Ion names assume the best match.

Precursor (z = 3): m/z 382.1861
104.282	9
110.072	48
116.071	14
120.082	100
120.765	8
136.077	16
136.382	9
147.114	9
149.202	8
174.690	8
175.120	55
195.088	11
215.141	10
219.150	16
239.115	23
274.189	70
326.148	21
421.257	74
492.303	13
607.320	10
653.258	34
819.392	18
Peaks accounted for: 175.12 (y1 +R); 274.19 (y2 +V); 421.26 (y3 +F); 607.32 (y5 +DA); 326.15 (b3 +STH); 653.26 (b6 +PDD); 239.12 (internal-TH); 110.07 (H immonium); 120.08 (F immonium)
Hits:
1) STHPDDAFVR, probability 99%
Modifications: none
Mass error: +4.9 ppm
Cleavages seen: 6 of 9
Protein: Mitochondrial intermediate peptidase (OCT1, P35999)
Location: 142-151
Residues the ladder does not order: S1-H3, P4-D5

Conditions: The sample under study is from Saccharomyces cerevisiae. Recorded for this sample: material: mitochondria; genotype: wild type; method: Orbitrap Exploris 480, DDA positive mode. Enzyme: trypsin. Peptide fragmentation: HCD.